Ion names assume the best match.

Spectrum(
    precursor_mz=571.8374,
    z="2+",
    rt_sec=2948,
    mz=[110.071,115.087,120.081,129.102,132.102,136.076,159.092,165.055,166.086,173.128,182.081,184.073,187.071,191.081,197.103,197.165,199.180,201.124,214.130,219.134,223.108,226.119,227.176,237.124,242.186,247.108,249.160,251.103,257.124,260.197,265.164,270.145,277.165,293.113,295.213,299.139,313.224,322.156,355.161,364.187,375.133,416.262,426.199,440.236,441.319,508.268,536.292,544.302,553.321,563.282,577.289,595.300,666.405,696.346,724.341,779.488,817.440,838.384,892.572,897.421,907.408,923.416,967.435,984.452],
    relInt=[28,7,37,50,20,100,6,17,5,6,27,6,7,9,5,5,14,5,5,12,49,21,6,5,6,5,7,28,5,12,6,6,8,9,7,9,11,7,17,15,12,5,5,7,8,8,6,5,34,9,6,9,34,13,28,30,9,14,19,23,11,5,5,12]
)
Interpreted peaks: 132.102 = y1 +I, 416.262 = y3 +QR, 553.321 = y4 +H, 277.165 = y4^2, 666.405 = y5 +I, 779.488 = y6 +I, 892.572 = y7 +L, 251.103 = b2 +SY, 364.187 = b3 +L, 536.292 = y4-NH3, 223.108 = a2, 199.180 = int(LI-CO), 227.176 = int(LI), 110.071 = imm H, 136.076 = imm Y
Putative peptide: SYLIIHQRI
P(correct): 0.75
Other possibilities: SYLLIHQRI (0.25)
Mass alone cannot separate the I and L versions.

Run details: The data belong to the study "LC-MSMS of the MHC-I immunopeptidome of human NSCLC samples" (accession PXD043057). Species of origin: Homo sapiens. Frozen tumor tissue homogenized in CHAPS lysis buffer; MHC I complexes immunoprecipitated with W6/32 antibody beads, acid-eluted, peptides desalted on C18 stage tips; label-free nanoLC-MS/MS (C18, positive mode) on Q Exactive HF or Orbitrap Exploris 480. Experimental condition: material: lung tumor tissue; clinical group: non-small cell lung carcinoma; extract: MHC class I immunoprecipitation (W6/32), eluted peptides. The samples were not digested with a protease.